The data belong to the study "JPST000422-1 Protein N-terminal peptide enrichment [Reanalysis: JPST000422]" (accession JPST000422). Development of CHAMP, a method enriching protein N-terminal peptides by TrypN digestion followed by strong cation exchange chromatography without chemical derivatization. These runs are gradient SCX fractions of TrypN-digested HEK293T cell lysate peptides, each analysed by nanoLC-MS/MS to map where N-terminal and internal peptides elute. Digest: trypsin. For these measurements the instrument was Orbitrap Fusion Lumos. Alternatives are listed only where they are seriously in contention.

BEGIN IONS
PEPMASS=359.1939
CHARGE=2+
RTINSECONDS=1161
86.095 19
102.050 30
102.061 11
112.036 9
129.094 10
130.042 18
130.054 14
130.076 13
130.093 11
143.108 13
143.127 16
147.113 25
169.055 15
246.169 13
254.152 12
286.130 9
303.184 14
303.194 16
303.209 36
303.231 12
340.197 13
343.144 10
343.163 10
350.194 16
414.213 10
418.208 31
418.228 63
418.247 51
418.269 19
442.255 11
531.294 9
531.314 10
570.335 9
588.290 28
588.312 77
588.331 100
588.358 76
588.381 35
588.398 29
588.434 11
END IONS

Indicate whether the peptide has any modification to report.
Yes, acetylation on the N-terminus.

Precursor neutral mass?
The expression (m/z − 1.00728) × 2 evaluates to 716.373 Da.

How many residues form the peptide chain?
7 residues.

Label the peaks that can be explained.
147.11 is y1, 303.21 is y3, 418.23 is y4, 531.31 is y5, 588.33 is y6, 130.05 is b1, 570.34 is y6-H2O, 169.06 is b2-H2O, 350.19 is precursor-H2O^2, 343.16 is GLDG internal, 86.10 is L/I immonium

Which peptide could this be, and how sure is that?
(ac)-SGLDGVK (confidence 0.99)

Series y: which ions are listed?
y1, y3, y4, y5 and y6.

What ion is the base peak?
The peak at m/z 588.331 is assigned to y6, which represents the last 6 residues (GLDGVK), charge 1+.

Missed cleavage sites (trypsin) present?
Zero.